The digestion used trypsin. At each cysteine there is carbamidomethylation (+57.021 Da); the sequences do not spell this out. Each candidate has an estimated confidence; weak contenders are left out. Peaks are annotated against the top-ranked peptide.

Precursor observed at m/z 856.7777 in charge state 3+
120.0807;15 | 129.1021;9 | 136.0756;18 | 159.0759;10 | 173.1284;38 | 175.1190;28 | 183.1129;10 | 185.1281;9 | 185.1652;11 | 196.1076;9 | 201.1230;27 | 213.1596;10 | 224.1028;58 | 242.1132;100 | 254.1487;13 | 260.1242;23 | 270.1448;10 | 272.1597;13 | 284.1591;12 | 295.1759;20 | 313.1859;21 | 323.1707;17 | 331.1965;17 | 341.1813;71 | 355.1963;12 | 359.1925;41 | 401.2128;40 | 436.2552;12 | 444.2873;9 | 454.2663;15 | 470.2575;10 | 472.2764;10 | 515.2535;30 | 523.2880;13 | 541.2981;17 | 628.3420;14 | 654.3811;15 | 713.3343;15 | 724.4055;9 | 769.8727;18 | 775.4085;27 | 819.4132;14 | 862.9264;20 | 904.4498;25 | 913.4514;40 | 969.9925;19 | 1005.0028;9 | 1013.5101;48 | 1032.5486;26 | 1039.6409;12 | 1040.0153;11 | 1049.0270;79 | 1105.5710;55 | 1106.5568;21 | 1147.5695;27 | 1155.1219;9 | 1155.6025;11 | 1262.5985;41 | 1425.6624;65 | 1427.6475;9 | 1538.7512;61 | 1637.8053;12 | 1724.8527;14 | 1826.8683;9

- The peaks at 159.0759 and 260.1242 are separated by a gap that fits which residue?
  A gap of 101.0483 fits threonine (T), residue mass 101.0477.

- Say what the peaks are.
  120.08 -> imm. F, 136.08 -> imm. Y, 159.08 -> b2, 173.13 -> internal-TV-CO, 175.12 -> y1, 183.11 -> internal-TV-H2O, 185.13 -> internal-IA, 185.17 -> internal-VI-CO, 201.12 -> internal-TV, 213.16 -> internal-VI, 242.11 -> b3-H2O, 254.15 -> internal-IAS-H2O, 260.12 -> b3, 272.16 -> internal-IAS, 331.20 -> a4, 341.18 -> b4-H2O, 359.19 -> b4, 401.21 -> y3, 454.27 -> b5-H2O, 472.28 -> b5, 515.25 -> y4, 628.34 -> y5, 713.33 -> y11++, 769.87 -> y12++, 775.41 -> y6, 819.41 -> y13++, 862.93 -> y14++, 904.45 -> y7, 913.45 -> y15++, 969.99 -> y16++, 1005.00 -> y17-NH3++, 1013.51 -> y17++, 1032.55 -> y8, 1040.02 -> y18-H2O++, 1049.03 -> y18++, 1105.57 -> y19++, 1147.57 -> y9, 1262.60 -> y10, 1425.66 -> y11, 1538.75 -> y12, 1637.81 -> y13, 1724.85 -> y14

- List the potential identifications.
    GTTVIASLTSVLYDDKEFLNPER, 99%

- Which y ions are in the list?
  y1, y3, y4, y5, y6, y7, y8, y9, y10, y11, y12, y13, y14, y15, y16, y17, y18 and y19.